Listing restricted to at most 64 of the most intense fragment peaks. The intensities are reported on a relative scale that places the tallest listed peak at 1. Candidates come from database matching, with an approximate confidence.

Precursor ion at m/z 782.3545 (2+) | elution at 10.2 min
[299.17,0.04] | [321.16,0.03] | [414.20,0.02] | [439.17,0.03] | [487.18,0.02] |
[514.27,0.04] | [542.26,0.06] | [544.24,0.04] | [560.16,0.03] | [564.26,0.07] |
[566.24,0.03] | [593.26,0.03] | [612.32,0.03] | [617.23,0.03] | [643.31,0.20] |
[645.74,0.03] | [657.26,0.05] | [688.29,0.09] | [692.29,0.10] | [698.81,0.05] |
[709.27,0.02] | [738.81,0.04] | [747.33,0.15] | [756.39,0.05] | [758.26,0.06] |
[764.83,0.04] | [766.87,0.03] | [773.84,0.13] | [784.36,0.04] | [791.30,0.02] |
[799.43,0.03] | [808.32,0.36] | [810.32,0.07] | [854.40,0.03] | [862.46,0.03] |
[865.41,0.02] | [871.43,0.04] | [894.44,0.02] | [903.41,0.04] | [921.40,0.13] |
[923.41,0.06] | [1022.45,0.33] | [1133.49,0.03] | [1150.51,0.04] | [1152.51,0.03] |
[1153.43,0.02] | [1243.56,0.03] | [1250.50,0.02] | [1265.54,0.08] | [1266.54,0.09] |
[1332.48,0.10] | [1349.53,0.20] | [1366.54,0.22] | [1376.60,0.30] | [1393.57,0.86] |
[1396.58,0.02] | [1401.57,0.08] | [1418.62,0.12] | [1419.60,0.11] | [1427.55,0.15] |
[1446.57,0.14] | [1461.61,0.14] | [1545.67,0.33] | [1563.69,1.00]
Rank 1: AVQDQTLDENEC[Propionamide]K (75%)
Fragment ions:
mz,ion
321.16,y2
808.32,y6
921.40,y7
1022.45,y8
1150.51,y9
1265.54,y10
1393.57,y11
299.17,b3
414.20,b4
542.26,b5
643.31,b6
756.39,b7
871.43,b8
1243.56,b11
791.30,y6-NH3
1133.49,y9-NH3
688.29,y11-H2O++
854.40,b8-NH3
514.27,a5
773.84,p-NH3++
1563.69,p
1266.54,y10 13C

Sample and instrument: Source organism: Phytophthora nicotianae. The study asks which membrane proteins of Phytophthora parasitica zoospores could mediate environmental sensing, and whether they are polarized between flagella and cell body. Flagella and cell bodies were separated by vortexing, enriched for membrane proteins, gel-fractionated into bands and analysed by label-free LC-MS/MS in four biological replicates per fraction. Recorded for this sample: material: zoospore flagella membrane fraction; time: zoospore stage; medium: V8 liquid medium, then 2% water agar for 7 days, zoospores released in water; extract: membrane-enriched (Mem-PER), SDS-PAGE gel band in-gel tryptic digest. The sample was digested using trypsin. Acquisition was done on timsTOF Pro.